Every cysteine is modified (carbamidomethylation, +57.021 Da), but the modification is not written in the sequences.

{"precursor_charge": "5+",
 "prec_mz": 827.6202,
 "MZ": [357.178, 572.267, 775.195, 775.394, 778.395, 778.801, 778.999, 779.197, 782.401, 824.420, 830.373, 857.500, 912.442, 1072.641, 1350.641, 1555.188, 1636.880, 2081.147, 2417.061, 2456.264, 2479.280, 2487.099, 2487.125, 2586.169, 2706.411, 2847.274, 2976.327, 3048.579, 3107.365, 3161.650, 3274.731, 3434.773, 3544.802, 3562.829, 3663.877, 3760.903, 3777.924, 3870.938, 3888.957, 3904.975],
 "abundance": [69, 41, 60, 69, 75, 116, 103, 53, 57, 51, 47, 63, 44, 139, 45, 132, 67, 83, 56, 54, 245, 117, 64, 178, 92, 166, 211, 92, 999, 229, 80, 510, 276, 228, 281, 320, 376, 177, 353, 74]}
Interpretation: DIQNTQCLLNVEHLSAGCPHVTLQFADSKGDVGLGLVK
Assignment confidence: high
Modifications: only the fixed ones; Molecular formula: C178H289N51O58S2; Calculated mass: 4133.0674 Da; Error: -0.7 ppm; Backbone bonds with an ion: 11 of 37; Neutral mass: 4133.065 Da; Order not fixed by the main ion series: D1-Q3, N10-E12, H13-L14, S15-C18, P19-D27, S28-K38
Fragment matches: 357.18 = b3, 572.27 = b5, 1072.64 = y11, 2081.15 = y20, 2456.26 = y24, 2706.41 = y26, 3048.58 = y29, 3161.65 = y30, 3274.73 = y31, 3434.77 = y32, 3544.80 = y33-H2O, 3562.83 = y33, 3663.88 = y34, 3760.90 = y35-NH3, 3777.92 = y35, 3870.94 = b36-H2O

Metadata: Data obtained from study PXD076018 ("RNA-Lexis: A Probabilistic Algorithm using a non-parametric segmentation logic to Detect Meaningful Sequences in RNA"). The sample material stems from Homo sapiens. Proteins were proteolysed with trypsin. Instrument: Orbitrap Exploris 480. Charge deconvolution was applied to those fragments whose charge was readable.